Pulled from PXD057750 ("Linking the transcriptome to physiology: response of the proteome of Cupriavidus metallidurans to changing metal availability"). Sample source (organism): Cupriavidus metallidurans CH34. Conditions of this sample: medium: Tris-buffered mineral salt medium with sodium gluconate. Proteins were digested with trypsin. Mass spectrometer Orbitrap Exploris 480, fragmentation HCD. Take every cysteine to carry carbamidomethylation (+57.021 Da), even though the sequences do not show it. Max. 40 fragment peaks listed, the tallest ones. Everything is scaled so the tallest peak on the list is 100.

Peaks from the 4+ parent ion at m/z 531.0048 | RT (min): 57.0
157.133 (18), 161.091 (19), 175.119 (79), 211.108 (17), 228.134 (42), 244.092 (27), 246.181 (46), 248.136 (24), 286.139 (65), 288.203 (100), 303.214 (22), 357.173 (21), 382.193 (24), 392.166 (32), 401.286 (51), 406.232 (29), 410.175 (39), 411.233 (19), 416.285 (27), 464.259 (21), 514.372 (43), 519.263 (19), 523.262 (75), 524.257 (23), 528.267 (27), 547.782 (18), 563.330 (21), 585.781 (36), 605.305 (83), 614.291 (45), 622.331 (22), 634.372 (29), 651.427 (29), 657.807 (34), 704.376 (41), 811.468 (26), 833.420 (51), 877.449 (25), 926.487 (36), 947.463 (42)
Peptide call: KEDQDAYLHM(ox)LEEAEKR (confidence 50%)
Identified fragments:
175.119  y(1)
303.214  y(2)
Likely also present: INEVAMDLR (2+), giving b(2) 228.134, y(2) 288.203, y(5) 605.305, y(6) 704.376, y(7) 833.420, y(8) 947.463